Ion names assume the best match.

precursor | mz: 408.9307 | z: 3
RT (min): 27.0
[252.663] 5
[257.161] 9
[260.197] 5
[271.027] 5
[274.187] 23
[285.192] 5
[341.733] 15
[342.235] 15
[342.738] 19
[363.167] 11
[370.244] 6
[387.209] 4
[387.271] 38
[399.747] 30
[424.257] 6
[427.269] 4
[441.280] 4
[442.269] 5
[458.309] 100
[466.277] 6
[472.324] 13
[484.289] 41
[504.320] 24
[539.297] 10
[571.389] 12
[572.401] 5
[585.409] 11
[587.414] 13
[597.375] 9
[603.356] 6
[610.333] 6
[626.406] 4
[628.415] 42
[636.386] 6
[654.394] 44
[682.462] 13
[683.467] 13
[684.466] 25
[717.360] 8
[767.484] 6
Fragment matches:
mz,ion
257.161,b3
274.187,y2
370.244,y3-NH3
387.271,y3
427.269,b5
441.280,y4-NH3
458.309,y4
466.277,b6-H2O
484.289,b6
571.389,y5
597.375,b7
628.415,y6
636.386,b8-H2O
654.394,b8
767.484,b9
Rank 1: KAGGLGLGLAIVR 0.99
PTMs: none; Monoisotopic mass: 1223.7714 Da; Error: -0.9 ppm; Share of listed intensity explained: 56%; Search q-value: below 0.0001; Protein: histidine kinase (MXAN_2785, Q1D8M1); Residues: 877-889; Neutral mass: 1223.770 Da; Stretches of unproven order: K1-G3, G4-L5, V12-R13

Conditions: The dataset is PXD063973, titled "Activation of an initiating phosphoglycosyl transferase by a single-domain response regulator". This sample is of Myxococcus xanthus DK 1622 origin. The sample: strain: DK1622 background; material: cells. Cleavage enzyme: trypsin. Peptides were fragmented with HCD and the spectra were recorded on Orbitrap Exploris 480.